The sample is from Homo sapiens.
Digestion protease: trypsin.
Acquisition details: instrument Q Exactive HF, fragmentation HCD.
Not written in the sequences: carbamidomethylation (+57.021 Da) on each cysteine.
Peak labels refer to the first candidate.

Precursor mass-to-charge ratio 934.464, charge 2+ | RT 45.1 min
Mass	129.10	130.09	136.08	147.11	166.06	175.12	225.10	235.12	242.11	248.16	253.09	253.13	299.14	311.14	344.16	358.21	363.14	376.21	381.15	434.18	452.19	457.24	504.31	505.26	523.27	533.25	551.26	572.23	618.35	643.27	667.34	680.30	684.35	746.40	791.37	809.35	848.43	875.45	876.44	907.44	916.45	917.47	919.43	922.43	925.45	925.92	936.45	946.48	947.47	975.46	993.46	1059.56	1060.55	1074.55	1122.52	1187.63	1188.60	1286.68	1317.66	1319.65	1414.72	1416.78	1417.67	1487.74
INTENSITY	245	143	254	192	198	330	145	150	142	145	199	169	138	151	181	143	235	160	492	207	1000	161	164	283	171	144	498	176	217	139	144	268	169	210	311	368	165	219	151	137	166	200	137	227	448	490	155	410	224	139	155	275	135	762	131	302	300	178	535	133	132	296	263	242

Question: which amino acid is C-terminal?
Lysine, i.e. K.

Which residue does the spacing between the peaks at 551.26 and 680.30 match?
For a gap of 129.04, the match is glutamate (E), with residue mass 129.04.

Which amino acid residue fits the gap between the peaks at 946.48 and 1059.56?
Here the gap is 113.08, a match for leucine or isoleucine (L/I) with its residue mass of 113.08.

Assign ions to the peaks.
* 147.11 = y1
* 248.16 = y2
* 376.21 = y3
* 505.26 = y4
* 618.35 = y5
* 746.40 = y6
* 875.45 = y7
* 946.48 = y8
* 1059.56 = y9
* 1188.60 = y10
* 1317.66 = y11
* 1487.74 = y13
* 166.06 = b1
* 253.09 = b2
* 381.15 = b3
* 452.19 = b4
* 551.26 = b5
* 680.30 = b6
* 809.35 = b7
* 922.43 = b8
* 993.46 = b9
* 1122.52 = b10
* 129.10 = y1-H2O
* 130.09 = y1-NH3
* 358.21 = y3-H2O
* 363.14 = b3-H2O
* 434.18 = b4-H2O
* 533.25 = b5-H2O
* 975.46 = b9-H2O
* 225.10 = a2
* 925.45 = precursor-H2O 2+

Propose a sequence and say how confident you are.
(fo)-HSQAVEELAEQLEQTK 0.90

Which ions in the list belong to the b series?
b1, b2, b3, b4, b5, b6, b7, b8, b9 and b10.

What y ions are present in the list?
y1, y2, y3, y4, y5, y6, y7, y8, y9, y10, y11 and y13.